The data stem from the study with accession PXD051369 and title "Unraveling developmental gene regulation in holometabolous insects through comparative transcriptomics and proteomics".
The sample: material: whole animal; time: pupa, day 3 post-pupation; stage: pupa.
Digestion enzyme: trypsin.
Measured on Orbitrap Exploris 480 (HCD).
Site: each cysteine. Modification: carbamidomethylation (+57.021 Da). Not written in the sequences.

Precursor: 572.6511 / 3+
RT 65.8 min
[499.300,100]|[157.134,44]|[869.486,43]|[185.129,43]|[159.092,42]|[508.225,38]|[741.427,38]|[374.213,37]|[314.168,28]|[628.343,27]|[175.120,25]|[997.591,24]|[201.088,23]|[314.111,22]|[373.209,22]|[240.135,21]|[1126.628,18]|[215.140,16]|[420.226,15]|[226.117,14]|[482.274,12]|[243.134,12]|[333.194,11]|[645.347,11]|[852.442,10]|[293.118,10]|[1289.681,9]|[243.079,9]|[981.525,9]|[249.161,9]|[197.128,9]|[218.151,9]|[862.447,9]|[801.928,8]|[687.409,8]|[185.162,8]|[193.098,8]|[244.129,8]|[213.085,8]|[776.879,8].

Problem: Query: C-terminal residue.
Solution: R = arginine.

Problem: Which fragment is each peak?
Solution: a2 at 157.134 | y1 at 175.120 | b2 at 185.129 | internal AE at 201.088 | internal EL-28 at 215.140 | internal PQ at 226.117 | internal EL at 243.134 | b3 at 314.168 | y4-17 at 482.274 | y4 at 499.300 | y5 at 628.343 | y10(2+) at 645.347 | y6 at 741.427 | y13(2+) at 801.928 | y7 at 869.486 | y9 at 1126.628 | y10 at 1289.681

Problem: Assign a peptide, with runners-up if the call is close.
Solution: IAELYEKQLEPQVR
Assignment confidence: very high, 99%

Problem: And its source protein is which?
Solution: Apolipophorins (A0A8R2AHC4), residues 2492 to 2505; the same sequence is also encoded elsewhere (other genes: 2).